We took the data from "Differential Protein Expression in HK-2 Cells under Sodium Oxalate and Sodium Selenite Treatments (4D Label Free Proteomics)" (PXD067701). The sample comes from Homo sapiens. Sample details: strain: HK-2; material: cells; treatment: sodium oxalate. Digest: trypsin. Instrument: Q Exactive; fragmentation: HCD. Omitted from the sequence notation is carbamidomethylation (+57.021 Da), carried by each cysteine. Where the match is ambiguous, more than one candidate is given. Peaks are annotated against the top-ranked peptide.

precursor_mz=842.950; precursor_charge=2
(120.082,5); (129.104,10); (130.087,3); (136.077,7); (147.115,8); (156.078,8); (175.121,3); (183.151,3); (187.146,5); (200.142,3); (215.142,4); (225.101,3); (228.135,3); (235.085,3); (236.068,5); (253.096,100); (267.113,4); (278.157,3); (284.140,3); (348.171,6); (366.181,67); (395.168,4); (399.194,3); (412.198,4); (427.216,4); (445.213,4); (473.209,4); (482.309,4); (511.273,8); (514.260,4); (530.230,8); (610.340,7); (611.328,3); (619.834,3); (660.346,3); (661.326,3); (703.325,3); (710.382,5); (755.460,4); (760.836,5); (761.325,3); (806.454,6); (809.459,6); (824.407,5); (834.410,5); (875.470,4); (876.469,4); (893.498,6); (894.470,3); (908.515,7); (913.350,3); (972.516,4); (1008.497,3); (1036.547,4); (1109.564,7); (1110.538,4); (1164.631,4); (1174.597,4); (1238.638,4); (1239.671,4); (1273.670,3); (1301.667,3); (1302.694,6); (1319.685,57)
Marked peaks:
y1	156.078
y2	284.140
y3	412.198
y4	511.273
y5	610.340
y7	806.454
y8	893.498
y9	1008.497
y10	1109.564
y12	1319.685
y12²⁺	660.346
b2	253.096
b3	366.181
b11	1174.597
b12	1273.670
y2-NH3	267.113
y3-NH3	395.168
y8-H2O	875.470
y8-NH3	876.469
y12-H2O	1301.667
y12-NH3	1302.694
b2-H2O	235.085
b3-H2O	348.171
b4-H2O	445.213
a2	225.101
precursor-NH3²⁺	834.410
int. IT-CO	187.146
int. VQ-CO	200.142
int. IT	215.142
int. VQ	228.135
Match: DHIPITDSPVVVQQH, 0.99
Elemental formula: C74H117N21O24
Monoisotopic mass: 1683.8580 Da
Explained intensity: 70%
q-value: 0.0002
Protein: Nuclear pore complex protein Nup155 (NUP155, O75694)
Organism: Homo sapiens